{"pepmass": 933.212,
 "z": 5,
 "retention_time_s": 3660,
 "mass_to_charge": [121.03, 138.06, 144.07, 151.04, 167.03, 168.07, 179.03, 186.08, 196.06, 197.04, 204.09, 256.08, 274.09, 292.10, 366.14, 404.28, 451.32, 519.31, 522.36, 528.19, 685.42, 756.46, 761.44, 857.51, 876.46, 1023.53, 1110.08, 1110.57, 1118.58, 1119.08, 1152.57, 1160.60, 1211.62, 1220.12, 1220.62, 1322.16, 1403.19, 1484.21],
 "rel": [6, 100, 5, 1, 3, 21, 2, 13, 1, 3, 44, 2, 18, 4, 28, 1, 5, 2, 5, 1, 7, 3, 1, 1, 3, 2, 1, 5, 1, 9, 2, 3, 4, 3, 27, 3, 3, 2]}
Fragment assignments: 451.32 is y1, 522.36 is y2, 685.42 is y3, 756.46 is y4, 857.51 is y5, 404.28 is b1, 519.31 is b2, 761.44 is b4, 876.46 is b5, 1023.53 is b6, 1152.57 is b7, 138.06 is HexNAc fragment, 144.07 is HexNAc fragment, 168.07 is HexNAc-2H2O, 186.08 is HexNAc-H2O, 204.09 is HexNAc, 274.09 is NeuAc-H2O, 292.10 is NeuAc, 366.14 is HexHexNAc, 528.19 is Hex2HexNAc, 1119.08 is Y0++, 1220.62 is Y1++, 1322.16 is Y2++, 1403.19 is Y3++, 1484.21 is Y4++
ID: [+304.2071]-VDLEDFENNTAYAK[+304.2071] with an N-glycan of about 2425 Da, composition not settled [90%]
Precursor neutral mass: 4661.024 Da

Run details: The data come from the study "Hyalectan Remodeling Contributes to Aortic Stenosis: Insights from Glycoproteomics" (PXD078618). Sampled organism(s): Homo sapiens. Guanidine HCl extracts of valve leaflets; reduction, alkylation, trypsin/LysC digestion, C18 cleanup, TMTpro 16plex labelling, HILIC-Z glycopeptide enrichment into 16 fractions; nanoLC C18 on Orbitrap Ascend with HCD-alt-EThcD. Digest: trypsin. Fragmentation was carried out by HCD, with Orbitrap Ascend as the instrument.